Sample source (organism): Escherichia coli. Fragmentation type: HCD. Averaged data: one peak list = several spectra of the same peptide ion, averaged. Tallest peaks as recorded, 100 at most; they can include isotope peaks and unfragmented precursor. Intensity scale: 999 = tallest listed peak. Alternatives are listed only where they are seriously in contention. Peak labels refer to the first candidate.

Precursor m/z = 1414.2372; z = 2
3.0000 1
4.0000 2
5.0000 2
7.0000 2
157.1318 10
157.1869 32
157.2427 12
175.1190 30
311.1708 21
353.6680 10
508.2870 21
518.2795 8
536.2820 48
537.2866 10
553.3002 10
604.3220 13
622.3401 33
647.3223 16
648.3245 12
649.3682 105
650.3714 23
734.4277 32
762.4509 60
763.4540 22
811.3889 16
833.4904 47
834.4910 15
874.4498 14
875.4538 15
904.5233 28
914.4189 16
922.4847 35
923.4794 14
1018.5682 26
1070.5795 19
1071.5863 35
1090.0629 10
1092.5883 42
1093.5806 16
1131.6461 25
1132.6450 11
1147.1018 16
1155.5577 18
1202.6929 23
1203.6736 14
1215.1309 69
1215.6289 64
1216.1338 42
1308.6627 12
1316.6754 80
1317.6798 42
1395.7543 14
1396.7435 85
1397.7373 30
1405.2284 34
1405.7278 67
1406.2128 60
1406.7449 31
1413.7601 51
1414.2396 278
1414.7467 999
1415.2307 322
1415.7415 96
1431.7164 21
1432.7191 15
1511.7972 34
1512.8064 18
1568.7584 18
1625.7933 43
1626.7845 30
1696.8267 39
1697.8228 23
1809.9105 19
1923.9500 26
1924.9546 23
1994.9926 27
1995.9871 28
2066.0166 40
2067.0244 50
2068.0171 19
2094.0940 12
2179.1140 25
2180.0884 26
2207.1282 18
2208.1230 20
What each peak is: 175.1190 y1 +R, 734.4277 y6, 922.4847 y8 +GM, 1092.5883 y10 +GI, 1316.6754 y12 +SH, 1431.7164 y13 +D, 1568.7584 y14 +H, 1625.7933 y15 +G, 1696.8267 y16 +A, 1809.9105 y17 +L, 1923.9500 y18 +N, 1994.9926 y19 +A, 2066.0166 y20 +A, 2179.1140 y21 +I, 1090.0629 y21++, 1215.1309 y23++ +HL, 536.2820 b5, 649.3682 b6 +L, 762.4509 b7 +I, 833.4904 b8 +A, 904.5233 b9 +A, 1018.5682 b10 +N, 1131.6461 b11 +L, 1202.6929 b12 +A, 1511.7972 b15 +GHD, 2207.1282 b22, 518.2795 b5-H2O, 508.2870 a5, 1405.2284 precursor-H2O++, 1405.7278 precursor-NH3++, 1414.2396 precursor++, 537.2866 b5 13C, 650.3714 b6 13C, 763.4540 b7 13C, 834.4910 b8 13C, 923.4794 y8 13C, 1093.5806 y10 13C, 1132.6450 b11 13C, 1215.6289 y23++ 13C, 1216.1338 y23++ 13C2, 1317.6798 y12 13C, 1406.2128 precursor-NH3++ 13C, 1432.7191 y13 13C, 1512.8064 b15 13C, 1626.7845 y15 13C, 1697.8228 y16 13C, 1924.9546 y18 13C, 1995.9871 y19 13C, 2067.0244 y20 13C, 2068.0171 y20 13C2, 2180.0884 y21 13C, 2208.1230 b22 13C
Possible sequences: {"LVADHLIAANLAGHDSHGIGMIPSYVR": "confident"}
Bonds covered: 17 of 26
Source protein: Hydroxycarboxylate dehydrogenase B (hcxB, P30178)
Protein positions: 32-58
Order not shown by the fragments: L1-D4, S16-H17, G18-I19, G20-M21, P23-V26